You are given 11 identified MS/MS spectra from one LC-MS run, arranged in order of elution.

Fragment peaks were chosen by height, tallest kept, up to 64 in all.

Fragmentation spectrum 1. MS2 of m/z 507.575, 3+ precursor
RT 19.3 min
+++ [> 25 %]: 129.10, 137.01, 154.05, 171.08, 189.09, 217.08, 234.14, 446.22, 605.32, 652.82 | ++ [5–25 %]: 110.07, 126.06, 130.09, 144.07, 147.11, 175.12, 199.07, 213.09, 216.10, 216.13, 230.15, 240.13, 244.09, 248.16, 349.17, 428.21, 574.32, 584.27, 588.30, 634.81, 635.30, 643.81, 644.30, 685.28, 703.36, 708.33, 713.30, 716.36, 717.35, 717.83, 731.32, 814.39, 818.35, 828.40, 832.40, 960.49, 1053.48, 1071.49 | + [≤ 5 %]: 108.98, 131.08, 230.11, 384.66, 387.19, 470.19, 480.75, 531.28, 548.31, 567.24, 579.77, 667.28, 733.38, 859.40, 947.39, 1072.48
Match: SEENTKEEKPDSK - high, 99%
Backbone bonds with an ion: 12 of 12
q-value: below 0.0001
Order taken from the database: none
Explained peaks:
147.11  y1+
234.14  y2+
349.17  y3+
446.22  y4+
574.32  y5+
703.36  y6+
832.40  y7+
960.49  y8+
480.75  y8++
531.28  y9++
588.30  y10++
652.82  y11++
717.35  y12++
217.08  b2+
818.35  b7+
947.39  b8+
129.10  y1-H2O+
130.09  y1-NH3+
216.13  y2-H2O+
428.21  y4-H2O+
814.39  y7-H2O+
579.77  y10-NH3++
643.81  y11-H2O++
708.33  y12-H2O++
199.07  b2-H2O+
189.09  a2+
213.09  int. PD
216.10  int. NT
230.15  int. TK
244.09  int. EN

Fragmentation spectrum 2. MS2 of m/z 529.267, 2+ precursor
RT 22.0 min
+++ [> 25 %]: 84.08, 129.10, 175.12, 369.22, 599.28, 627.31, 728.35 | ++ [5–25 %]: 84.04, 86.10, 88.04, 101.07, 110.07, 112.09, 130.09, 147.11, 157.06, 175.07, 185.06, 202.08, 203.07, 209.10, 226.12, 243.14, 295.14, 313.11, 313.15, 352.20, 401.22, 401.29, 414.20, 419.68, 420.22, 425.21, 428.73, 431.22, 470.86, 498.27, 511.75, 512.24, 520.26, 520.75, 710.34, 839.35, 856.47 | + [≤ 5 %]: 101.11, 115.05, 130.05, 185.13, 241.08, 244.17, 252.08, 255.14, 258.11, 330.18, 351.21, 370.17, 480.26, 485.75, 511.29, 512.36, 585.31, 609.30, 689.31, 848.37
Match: SNKTEEPPR - high, 99%
Backbone bonds with an ion: 7 of 8
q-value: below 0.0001
Order taken from the database: none
Explained peaks:
175.12  y1+
369.22  y3+
498.27  y4+
627.31  y5+
728.35  y6+
428.73  y7++
485.75  y8++
202.08  b2+
330.18  b3+
431.22  b4+
689.31  b6+
255.14  y2-NH3+
351.21  y3-H2O+
352.20  y3-NH3+
480.26  y4-H2O+
609.30  y5-H2O+
420.22  y7-NH3++
185.06  b2-NH3+
313.15  b3-NH3+
414.20  b4-NH3+
520.26  precursor-H2O++
520.75  precursor-NH3++
243.14  int. NK
84.04  imm. E-H2O
84.08  imm. K-NH3
101.11  imm. K
112.09  imm. R-NH3

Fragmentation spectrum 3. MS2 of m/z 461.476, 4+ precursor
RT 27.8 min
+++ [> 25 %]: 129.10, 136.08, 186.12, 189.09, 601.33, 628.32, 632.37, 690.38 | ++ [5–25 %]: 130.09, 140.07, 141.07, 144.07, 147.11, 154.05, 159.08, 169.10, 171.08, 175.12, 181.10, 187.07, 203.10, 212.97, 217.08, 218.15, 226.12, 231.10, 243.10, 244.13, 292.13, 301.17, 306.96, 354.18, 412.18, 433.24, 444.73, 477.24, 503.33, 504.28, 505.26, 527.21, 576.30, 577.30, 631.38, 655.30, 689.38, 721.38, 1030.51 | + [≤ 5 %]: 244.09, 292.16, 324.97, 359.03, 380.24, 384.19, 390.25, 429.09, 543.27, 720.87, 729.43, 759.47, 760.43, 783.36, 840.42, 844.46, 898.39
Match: SEGEGKPQGEDKPASQAK - high, 99%
Backbone bonds with an ion: 11 of 17
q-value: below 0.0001
Order taken from the database: S1-E2, G3-E4, G5-K6, P7-Q8, G9-E10, S15-Q16
Explained peaks:
147.11  y1+
218.15  y2+
433.24  y4+
504.28  y5+
601.33  y6+
301.17  y6++
729.43  y7+
844.46  y8+
1030.51  y10+
628.32  y12++
720.87  y14++
217.08  b2+
129.10  y1-H2O+
130.09  y1-NH3+
244.13  y5-NH3++
292.16  y6-H2O++
189.09  a2+
244.09  int. GEG
384.19  int. PASQ
412.18  int. PQGE
527.21  int. PQGED
655.30  int. PQGEDK
721.38  y14++ isotope
Further peaks fit a co-eluting peptide: YQEISKR/2 at m/z 462.25, with y1+ 175.12, b2+ 292.13, y3+ 390.25, y4+ 503.33, y5+ 632.37, y6+ 760.43

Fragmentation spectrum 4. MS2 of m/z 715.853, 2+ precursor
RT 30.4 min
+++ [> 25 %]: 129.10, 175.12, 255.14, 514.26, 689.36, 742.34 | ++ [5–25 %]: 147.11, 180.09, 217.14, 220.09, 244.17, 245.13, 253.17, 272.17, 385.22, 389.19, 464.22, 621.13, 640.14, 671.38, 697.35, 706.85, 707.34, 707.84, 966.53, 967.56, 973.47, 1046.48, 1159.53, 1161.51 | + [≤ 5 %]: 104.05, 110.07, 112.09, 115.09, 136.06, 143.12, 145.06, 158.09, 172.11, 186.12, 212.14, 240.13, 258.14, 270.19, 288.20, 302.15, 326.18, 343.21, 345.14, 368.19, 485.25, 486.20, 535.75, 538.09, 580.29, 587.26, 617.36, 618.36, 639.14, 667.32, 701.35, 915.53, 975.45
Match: IRDAGNDSASTAPR - high, 99%
Backbone bonds with an ion: 7 of 13
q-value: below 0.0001
Order taken from the database: I1-R2, G5-D7, S8-T11
Explained peaks:
175.12  y1+
272.17  y2+
343.21  y3+
689.36  y7+
975.45  y10+
1046.48  y11+
1161.51  y12+
270.19  b2+
385.22  b3+
742.34  b7+
1159.53  b12+
158.09  y1-NH3+
255.14  y2-NH3+
326.18  y3-NH3+
514.26  y5-NH3+
253.17  b2-NH3+
368.19  b3-NH3+
535.75  b11-H2O++
706.85  precursor-H2O++
707.34  precursor-NH3++
112.09  imm. R-NH3

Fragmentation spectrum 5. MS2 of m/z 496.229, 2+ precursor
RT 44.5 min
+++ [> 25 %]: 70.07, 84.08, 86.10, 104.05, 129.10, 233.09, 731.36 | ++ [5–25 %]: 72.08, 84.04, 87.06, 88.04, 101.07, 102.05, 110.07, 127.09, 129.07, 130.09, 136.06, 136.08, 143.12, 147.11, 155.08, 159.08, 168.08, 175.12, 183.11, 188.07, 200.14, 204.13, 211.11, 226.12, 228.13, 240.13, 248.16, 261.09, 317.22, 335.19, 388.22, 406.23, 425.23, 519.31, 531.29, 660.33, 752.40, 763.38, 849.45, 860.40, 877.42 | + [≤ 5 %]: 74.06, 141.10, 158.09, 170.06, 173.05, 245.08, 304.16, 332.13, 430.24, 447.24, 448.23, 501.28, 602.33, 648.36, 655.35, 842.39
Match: MEAENLER - high, 99%
Backbone bonds with an ion: 6 of 7
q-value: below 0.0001
Order taken from the database: N5-L6
Explained peaks:
175.12  y1+
304.16  y2+
531.29  y4+
660.33  y5+
731.36  y6+
860.40  y7+
261.09  b2+
332.13  b3+
158.09  y1-NH3+
842.39  y7-H2O+
233.09  a2+
84.04  imm. E-H2O
86.10  imm. L/I
87.06  imm. N
102.05  imm. E
104.05  imm. M

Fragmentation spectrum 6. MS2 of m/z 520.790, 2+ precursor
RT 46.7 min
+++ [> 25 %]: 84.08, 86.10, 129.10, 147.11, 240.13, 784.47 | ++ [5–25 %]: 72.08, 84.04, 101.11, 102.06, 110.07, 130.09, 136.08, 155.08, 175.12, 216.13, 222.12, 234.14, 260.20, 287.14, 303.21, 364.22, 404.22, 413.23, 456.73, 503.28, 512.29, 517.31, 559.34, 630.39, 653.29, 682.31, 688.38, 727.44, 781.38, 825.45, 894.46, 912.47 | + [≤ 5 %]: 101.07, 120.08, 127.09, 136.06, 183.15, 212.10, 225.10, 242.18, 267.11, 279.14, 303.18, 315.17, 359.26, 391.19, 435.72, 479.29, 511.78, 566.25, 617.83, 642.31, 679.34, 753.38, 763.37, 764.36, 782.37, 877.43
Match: KSHEAEVLK - high, 99%
Backbone bonds with an ion: 7 of 8
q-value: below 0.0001
Order taken from the database: A5-E6
Explained peaks:
147.11  y1+
260.20  y2+
359.26  y3+
559.34  y5+
688.38  y6+
825.45  y7+
413.23  y7++
912.47  y8+
216.13  b2+
682.31  b6+
781.38  b7+
391.19  b7++
894.46  b8+
129.10  y1-H2O+
130.09  y1-NH3+
242.18  y2-H2O+
404.22  y7-H2O++
763.37  b7-H2O+
764.36  b7-NH3+
877.43  b8-NH3+
101.11  a1+
753.38  a7+
511.78  precursor-H2O++
72.08  imm. V
84.04  imm. E-H2O
84.08  imm. K-NH3
86.10  imm. L/I
102.06  imm. E
110.07  imm. H
Further peaks fit a co-eluting peptide: EKGPILTQR/2 at m/z 521.31, with y1+ 175.12, y2+ 303.18, b3+ 315.17, y4+ 517.31, y6+ 727.44, y7+ 784.47

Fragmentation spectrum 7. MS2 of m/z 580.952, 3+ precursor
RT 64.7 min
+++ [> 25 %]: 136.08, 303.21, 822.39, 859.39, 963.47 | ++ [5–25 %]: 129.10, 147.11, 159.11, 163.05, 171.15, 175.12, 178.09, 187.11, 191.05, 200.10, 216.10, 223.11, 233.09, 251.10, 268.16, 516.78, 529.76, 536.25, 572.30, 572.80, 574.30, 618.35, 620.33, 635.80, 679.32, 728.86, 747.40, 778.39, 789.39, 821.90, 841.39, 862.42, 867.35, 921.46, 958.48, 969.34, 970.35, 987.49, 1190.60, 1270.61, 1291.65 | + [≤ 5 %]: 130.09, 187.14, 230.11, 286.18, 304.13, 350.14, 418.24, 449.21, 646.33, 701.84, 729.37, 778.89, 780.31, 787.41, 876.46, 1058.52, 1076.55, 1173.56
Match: YSAQTNITDESLDRK - high, 99%
Backbone bonds with an ion: 12 of 14
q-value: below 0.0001
Order taken from the database: A3-Q4, S11-L12
Explained peaks:
147.11  y1+
303.21  y2+
418.24  y3+
618.35  y5+
747.40  y6+
862.42  y7+
963.47  y8+
1076.55  y9+
1190.60  y10+
1291.65  y11+
646.33  y11++
789.39  y14++
251.10  b2+
129.10  y1-H2O+
130.09  y1-NH3+
1173.56  y10-NH3+
701.84  y12-NH3++
233.09  b2-H2O+
304.13  b3-H2O+
223.11  a2+
136.08  imm. Y
Further peaks fit a co-eluting peptide: VSVVSPDHVSDSTVSAR/3 at m/z 581.30, with y1+ 175.12, b2+ 187.11, b3+ 286.18, y6+ 620.33, y8+ 822.39, y9+ 921.46, y10+ 1058.52, y12+ 1270.61

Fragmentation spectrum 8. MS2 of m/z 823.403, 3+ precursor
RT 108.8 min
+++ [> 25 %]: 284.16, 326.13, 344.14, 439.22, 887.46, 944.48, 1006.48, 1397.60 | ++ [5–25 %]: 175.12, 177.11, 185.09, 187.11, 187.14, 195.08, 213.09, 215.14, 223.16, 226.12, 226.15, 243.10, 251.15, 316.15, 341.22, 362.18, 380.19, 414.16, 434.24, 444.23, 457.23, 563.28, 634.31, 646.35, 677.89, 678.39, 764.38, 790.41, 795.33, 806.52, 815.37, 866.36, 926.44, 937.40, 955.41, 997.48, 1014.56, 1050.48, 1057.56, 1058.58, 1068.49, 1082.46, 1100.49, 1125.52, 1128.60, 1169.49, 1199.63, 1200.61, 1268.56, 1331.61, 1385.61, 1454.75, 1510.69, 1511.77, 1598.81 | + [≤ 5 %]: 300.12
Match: [+42.0106]-AETLPGSGDSGPGTAALGPGVAETGTR - high, 99%
Backbone bonds with an ion: 16 of 26
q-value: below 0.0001
Order taken from the database: A1-E2, P5-D9, P12-T14, G20-V21, T24-T26
Explained peaks:
175.12  y1+
434.24  y4+
563.28  y5+
634.31  y6+
790.41  y8+
887.46  y9+
444.23  y9++
944.48  y10+
1057.56  y11+
1128.60  y12+
1199.63  y13+
1454.75  y16+
1511.77  y17+
1598.81  y18+
1006.48  y23++
243.10  b2+
344.14  b3+
457.23  b4+
997.48  y23-H2O++
326.13  b3-H2O+
439.22  b4-H2O+
316.15  a3+
187.14  int. TL-CO
215.14  int. TL
414.16  int. PGSGD

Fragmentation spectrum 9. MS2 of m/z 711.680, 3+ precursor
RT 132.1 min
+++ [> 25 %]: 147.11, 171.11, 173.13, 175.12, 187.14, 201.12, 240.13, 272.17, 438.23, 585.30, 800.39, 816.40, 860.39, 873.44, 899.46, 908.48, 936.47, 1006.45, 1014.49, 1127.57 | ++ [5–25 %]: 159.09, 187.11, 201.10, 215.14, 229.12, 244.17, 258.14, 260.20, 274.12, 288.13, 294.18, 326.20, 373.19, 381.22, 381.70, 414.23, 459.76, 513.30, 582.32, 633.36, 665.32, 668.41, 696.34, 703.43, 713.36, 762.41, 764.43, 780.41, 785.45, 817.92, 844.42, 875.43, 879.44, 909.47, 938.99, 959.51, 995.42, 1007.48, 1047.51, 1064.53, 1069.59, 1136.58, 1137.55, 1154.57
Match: KLGDVS[+79.9663]PTQIDVSQFGSFK - high, 98%
Backbone bonds with an ion: 12 of 18
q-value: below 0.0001
Order taken from the database: K1-D4, S6-Q9
Explained peaks:
147.11  y1+
294.18  y2+
381.22  y3+
438.23  y4+
585.30  y5+
713.36  y6+
800.39  y7+
899.46  y8+
1014.49  y9+
1127.57  y10+
414.23  b4+
513.30  b5+
1006.45  b9+
696.34  y6-NH3+
582.32  b6-H3PO4+
908.48  b9-H3PO4+

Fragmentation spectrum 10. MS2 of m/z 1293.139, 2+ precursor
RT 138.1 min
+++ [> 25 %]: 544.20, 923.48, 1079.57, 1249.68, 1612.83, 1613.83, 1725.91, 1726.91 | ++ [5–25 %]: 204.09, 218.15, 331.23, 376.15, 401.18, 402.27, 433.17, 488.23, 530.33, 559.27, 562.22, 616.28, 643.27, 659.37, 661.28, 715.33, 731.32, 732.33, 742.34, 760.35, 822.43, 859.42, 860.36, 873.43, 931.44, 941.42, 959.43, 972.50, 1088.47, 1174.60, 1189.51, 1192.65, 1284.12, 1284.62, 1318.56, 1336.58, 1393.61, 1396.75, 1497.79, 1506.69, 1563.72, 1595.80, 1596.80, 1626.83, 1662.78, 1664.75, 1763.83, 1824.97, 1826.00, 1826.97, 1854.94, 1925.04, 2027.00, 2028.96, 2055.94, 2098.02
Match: KTEEAGDEVETFGLGVTYEQALAK - high, 99%
Backbone bonds with an ion: 18 of 23
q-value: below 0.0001
Order taken from the database: K1-E4, G6-D7, A23-K24
Explained peaks:
218.15  y2+
331.23  y3+
402.27  y4+
530.33  y5+
659.37  y6+
822.43  y7+
923.48  y8+
1079.57  y10+
1192.65  y11+
1249.68  y12+
1396.75  y13+
1497.79  y14+
1626.83  y15+
1725.91  y16+
1854.94  y17+
2027.00  y19+
2098.02  y20+
488.23  b4+
559.27  b5+
731.32  b7+
860.36  b8+
959.43  b9+
1088.47  b10+
1189.51  b11+
1336.58  b12+
1393.61  b13+
1506.69  b14+
1563.72  b15+
1662.78  b16+
1763.83  b17+
2055.94  b19+
941.42  b9-H2O+
1318.56  b12-H2O+
931.44  a9+
1284.12  precursor-H2O++
1284.62  precursor-NH3++
1726.91  y16+ isotope

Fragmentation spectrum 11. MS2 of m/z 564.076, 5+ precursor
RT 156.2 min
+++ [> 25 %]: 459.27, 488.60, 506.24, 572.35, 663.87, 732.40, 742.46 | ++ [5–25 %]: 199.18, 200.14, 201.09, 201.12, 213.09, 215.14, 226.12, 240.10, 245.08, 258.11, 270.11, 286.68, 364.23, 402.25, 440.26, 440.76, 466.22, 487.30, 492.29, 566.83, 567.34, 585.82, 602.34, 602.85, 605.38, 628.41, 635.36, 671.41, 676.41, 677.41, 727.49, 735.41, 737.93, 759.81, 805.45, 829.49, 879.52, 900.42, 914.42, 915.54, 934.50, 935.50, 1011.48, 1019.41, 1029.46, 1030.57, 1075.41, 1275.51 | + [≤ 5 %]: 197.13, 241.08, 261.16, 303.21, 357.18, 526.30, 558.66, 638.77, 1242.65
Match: VTNDARENEMDENLEQVSGIIGNLR - fairly high, 90%
Backbone bonds with an ion: 10 of 24
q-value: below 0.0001
Order taken from the database: V1-T2, N3-N8, M10-D11, E12-N13, L14-V17, G19-I20, N23-R25
Explained peaks:
402.25  y3+
459.27  y4+
572.35  y5+
286.68  y5++
742.46  y7+
829.49  y8+
201.12  b2+
900.42  b8+
1029.46  b9+
1275.51  b11+
759.81  b13++
357.18  int. ENL
Further peaks fit a co-eluting peptide: LVHAALAEELAGPVHALAIQAR/4 at m/z 563.32, with y4+ 487.30, b5+ 492.29, b6+ 605.38, b7+ 676.41, b8+ 805.45, y8+ 879.52, b9+ 934.50

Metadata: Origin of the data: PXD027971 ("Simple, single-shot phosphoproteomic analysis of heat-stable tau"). Organisms in this study: Macaca mulatta and Rattus norvegicus. Proteins were subjected to digestion with trypsin. Recorded on Q Exactive.